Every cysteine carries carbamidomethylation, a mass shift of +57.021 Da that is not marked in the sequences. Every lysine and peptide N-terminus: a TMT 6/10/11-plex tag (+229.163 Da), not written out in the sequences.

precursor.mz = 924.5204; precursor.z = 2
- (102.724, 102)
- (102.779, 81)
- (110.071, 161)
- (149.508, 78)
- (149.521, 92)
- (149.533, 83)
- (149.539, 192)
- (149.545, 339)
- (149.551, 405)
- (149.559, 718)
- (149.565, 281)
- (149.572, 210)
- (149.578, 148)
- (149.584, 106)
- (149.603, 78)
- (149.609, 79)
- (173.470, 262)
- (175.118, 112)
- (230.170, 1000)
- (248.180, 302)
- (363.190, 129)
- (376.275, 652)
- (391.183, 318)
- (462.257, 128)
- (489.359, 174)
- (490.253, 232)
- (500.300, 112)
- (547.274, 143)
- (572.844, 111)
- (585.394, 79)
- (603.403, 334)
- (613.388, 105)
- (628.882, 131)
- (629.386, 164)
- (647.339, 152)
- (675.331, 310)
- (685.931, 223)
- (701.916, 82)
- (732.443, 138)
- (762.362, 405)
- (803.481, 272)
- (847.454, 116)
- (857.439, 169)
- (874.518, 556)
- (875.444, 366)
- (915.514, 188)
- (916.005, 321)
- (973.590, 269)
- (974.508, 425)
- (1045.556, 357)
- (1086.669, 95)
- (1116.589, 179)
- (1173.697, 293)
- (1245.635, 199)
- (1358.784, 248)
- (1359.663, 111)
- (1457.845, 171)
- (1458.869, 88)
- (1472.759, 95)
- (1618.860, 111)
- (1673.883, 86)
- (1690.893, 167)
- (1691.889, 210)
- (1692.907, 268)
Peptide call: no reliable match

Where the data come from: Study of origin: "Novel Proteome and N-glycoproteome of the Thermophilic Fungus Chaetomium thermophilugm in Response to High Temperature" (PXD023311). This one is from Thermochaetoides thermophila. Experimental condition: strain: CGMCC 3.17990; material: mycelium; medium: CCM medium; time: 3 days growth; temperature: 30, 50 and 55 °C mixed in one TMT set; fraction: 18. Peptides were generated by digestion with trypsin. Acquisition details: instrument Q Exactive Plus, fragmentation HCD.